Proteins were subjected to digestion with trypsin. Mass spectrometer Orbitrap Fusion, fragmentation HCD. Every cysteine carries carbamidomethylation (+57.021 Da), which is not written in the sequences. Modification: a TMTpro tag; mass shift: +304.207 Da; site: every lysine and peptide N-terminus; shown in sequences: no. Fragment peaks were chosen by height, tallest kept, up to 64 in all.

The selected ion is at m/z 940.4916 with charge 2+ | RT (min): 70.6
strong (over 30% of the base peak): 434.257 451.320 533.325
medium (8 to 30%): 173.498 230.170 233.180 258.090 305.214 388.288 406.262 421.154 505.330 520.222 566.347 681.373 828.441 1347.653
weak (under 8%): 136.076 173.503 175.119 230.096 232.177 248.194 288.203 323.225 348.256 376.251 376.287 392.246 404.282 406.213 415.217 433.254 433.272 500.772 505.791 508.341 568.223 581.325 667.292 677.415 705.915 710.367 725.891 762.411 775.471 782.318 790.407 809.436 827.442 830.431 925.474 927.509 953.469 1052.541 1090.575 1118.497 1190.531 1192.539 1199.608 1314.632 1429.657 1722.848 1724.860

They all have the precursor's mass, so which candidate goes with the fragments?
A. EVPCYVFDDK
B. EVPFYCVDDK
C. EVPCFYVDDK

Candidate A. How many b and y ions match? 15 for A, 9 for B and 11 for C.

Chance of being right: 99%
Ions assigned:
m/z 451.320: y1
m/z 566.347: y2
m/z 681.373: y3
m/z 828.441: y4
m/z 927.509: y5
m/z 1090.575: y6
m/z 1347.653: y8
m/z 434.257: b1
m/z 533.325: b2
m/z 790.407: b4
m/z 953.469: b5
m/z 1052.541: b6
m/z 1199.608: b7
m/z 1314.632: b8
m/z 1429.657: b9
m/z 406.262: a1
m/z 505.330: a2
m/z 762.411: a4
m/z 925.474: a5
m/z 230.096: internal PC-CO
m/z 258.090: internal PC
m/z 421.154: internal PCY
m/z 520.222: internal VPCY
m/z 667.292: internal PCYVF
m/z 782.318: internal PCYVFD
m/z 136.076: immonium Y
m/z 305.214: whole tag